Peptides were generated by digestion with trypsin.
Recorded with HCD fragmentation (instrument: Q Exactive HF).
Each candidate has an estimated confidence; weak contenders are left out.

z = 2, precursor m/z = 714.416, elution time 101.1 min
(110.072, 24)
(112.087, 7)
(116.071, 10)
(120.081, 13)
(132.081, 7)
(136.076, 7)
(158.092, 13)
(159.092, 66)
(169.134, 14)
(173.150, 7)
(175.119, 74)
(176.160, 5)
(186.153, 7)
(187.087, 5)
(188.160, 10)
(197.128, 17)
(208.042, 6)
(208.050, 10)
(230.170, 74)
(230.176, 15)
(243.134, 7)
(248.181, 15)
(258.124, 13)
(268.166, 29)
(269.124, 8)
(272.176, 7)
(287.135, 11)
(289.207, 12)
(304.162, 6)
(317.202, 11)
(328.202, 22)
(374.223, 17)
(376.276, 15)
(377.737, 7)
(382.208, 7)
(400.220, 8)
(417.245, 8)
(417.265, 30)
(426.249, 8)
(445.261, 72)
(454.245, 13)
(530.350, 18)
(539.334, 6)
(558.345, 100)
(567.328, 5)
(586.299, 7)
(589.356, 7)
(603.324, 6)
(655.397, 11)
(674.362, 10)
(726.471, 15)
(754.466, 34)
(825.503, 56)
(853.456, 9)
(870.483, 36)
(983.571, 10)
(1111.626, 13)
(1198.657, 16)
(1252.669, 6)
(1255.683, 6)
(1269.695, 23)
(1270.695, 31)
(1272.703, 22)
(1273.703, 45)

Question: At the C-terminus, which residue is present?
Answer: R = arginine.

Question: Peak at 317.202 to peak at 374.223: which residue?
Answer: Gap: 57.021 | Match: glycine (G) | Residue mass: 57.021

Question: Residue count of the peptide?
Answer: Its length is 11 residues.

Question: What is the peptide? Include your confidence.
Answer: (tmt)-SGALPVAWLER 0.99

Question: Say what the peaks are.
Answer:
mz,ion
175.12,y1
304.16,y2
417.25,y3
603.32,y4
674.36,y5
870.48,y7
983.57,y8
1111.63,y10
317.20,b1
374.22,b2
445.26,b3
558.35,b4
655.40,b5
754.47,b6
825.50,b7
158.09,y1-NH3
287.14,y2-NH3
400.22,y3-NH3
586.30,y4-NH3
853.46,y7-NH3
289.21,a1
417.27,a3
530.35,a4
726.47,a6
169.13,int(PV-CO)
197.13,int(PV)
243.13,int(LE)
258.12,int(AW)
268.17,int(PVA)
454.25,int(PVAW)
567.33,int(PVAWL)
112.09,immonium R-NH3
159.09,immonium W
230.17,whole tag